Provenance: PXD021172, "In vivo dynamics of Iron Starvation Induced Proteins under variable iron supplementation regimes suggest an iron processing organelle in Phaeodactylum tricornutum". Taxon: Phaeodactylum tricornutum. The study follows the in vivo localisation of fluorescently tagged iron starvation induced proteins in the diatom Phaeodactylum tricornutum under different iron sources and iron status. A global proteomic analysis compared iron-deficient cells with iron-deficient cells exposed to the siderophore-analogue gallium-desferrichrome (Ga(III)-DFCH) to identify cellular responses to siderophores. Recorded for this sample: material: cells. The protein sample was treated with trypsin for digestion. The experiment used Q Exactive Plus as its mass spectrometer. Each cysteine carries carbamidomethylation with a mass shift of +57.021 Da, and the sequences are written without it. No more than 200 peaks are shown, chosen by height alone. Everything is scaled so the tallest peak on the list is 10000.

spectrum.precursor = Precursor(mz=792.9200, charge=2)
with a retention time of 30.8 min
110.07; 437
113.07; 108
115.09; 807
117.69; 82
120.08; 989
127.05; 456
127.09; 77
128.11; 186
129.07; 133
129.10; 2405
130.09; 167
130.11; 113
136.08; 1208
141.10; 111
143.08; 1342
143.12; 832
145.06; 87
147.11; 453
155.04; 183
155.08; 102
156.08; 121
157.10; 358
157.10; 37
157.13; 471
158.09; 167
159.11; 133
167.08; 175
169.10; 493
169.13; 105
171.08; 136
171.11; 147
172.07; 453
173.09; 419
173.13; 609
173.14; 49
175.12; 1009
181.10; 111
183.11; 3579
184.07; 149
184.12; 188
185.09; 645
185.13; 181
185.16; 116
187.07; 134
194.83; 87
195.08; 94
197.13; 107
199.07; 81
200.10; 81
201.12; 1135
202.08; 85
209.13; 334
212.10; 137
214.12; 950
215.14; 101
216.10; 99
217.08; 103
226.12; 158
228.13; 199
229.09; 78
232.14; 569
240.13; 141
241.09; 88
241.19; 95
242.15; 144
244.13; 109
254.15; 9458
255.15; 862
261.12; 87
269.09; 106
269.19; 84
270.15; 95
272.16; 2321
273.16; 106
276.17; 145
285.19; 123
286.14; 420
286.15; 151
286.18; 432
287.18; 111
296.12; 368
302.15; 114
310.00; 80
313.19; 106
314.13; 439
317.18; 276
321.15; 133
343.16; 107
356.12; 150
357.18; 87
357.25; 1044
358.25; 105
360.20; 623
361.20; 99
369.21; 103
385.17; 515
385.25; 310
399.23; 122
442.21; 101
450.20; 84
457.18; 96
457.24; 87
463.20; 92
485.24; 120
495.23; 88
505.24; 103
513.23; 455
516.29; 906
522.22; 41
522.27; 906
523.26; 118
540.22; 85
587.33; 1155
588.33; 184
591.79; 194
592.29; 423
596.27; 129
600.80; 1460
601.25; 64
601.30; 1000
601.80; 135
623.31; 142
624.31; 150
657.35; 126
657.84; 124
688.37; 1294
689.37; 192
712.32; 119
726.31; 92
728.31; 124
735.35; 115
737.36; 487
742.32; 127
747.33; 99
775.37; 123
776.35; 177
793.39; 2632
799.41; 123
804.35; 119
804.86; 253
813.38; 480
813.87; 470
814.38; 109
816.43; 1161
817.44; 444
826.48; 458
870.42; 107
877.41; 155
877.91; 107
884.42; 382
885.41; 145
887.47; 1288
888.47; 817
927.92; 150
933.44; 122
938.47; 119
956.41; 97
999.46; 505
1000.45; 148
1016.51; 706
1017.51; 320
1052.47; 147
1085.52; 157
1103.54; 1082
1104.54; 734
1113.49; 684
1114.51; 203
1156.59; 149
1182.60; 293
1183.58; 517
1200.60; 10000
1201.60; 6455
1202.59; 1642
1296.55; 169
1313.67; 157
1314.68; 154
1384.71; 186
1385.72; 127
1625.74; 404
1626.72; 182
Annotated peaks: 175.12 = y1; 232.14 = y2; 360.20 = y3; 516.29 = y5; 587.33 = y6; 688.37 = y7; 816.43 = y8; 887.47 = y9; 1016.51 = y10; 1103.54 = y11; 1200.60 = y12; 600.80 = y12^2+; 1313.67 = y13; 657.35 = y13^2+; 1384.71 = y14; 201.12 = b2; 272.16 = b3; 385.25 = b4; 158.09 = y1-NH3; 799.41 = y8-NH3; 1085.52 = y11-H2O; 1182.60 = y12-H2O; 1183.58 = y12-NH3; 591.79 = y12-H2O^2+; 592.29 = y12-NH3^2+; 183.11 = b2-H2O; 254.15 = b3-H2O; 173.13 = a2; 357.25 = a4; 129.07 = int AG; 129.10 = int GV-CO; 155.08 = int TA-H2O; 157.10 = int GV; 157.13 = int AL-CO; 167.08 = int PS-H2O; 173.09 = int TA; 185.09 = int PS; 185.13 = int AL; 199.07 = int SE-H2O; 200.10 = int AQ; 217.08 = int SE; 228.13 = int VQ; 286.18 = int TAL; 296.12 = int PSE-H2O; 314.13 = int PSE; 369.21 = int ALPS; 385.17 = int PSEA; 513.23 = int PSEAQ; 130.11 = int GV-CO M+1; 184.12 = b2-H2O M+1; 255.15 = b3-H2O M+1; 273.16 = b3 M+1; 287.18 = int TAL M+1; 358.25 = a4 M+1; 361.20 = y3 M+1; 588.33 = y6 M+1; 601.30 = y12^2+ M+1; 601.80 = y12^2+ M+2; 689.37 = y7 M+1; 888.47 = y9 M+1; 1017.51 = y10 M+1; 1104.54 = y11 M+1; 1201.60 = y12 M+1; 1202.59 = y12 M+2; 1314.68 = y13 M+1
Assignment: VTALPSEAQTAGVQGR - 99%
Modifications: none
Formula: C66H113N21O24
Theoretical neutral mass: 1583.8267 Da
Intensity explained: 69%
From protein: Ankyrin repeat protein (PTTT1_LOCUS44242, A0A8J9TDB3)
Position in protein: 66-81